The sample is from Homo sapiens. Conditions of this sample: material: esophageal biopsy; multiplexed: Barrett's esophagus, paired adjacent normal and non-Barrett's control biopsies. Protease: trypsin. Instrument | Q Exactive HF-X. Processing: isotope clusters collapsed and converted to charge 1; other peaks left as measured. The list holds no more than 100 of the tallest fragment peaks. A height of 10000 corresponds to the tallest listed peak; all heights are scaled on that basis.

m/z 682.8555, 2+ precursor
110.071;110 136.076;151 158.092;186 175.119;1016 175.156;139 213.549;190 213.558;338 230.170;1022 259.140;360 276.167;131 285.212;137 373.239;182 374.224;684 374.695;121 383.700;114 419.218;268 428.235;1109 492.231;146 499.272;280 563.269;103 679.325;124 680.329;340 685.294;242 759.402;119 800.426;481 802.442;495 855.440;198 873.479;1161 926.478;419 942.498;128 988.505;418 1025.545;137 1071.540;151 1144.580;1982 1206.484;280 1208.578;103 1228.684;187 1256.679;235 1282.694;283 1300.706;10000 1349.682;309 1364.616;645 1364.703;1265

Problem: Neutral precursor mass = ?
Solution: M = (m/z − 1.00728) × 2 = 1363.696 Da.

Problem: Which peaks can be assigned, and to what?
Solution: {"158.092": "y1-NH3", "175.119": "y1", "230.170": "intact tag", "259.140": "y2-NH3", "276.167": "y2", "428.235": "y9-H2O(2+)", "492.231": "b2", "499.272": "b3-CH4SO", "563.269": "b3", "802.442": "y8", "855.440": "b7-CH4SO", "873.479": "y9", "926.478": "b8-CH4SO", "988.505": "y10", "1025.545": "b9-CH4SO", "1071.540": "b9-H2O", "1364.703": "p"}

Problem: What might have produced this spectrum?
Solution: (+229.16)-M(+15.99)DAPTSAAVTR (almost certain)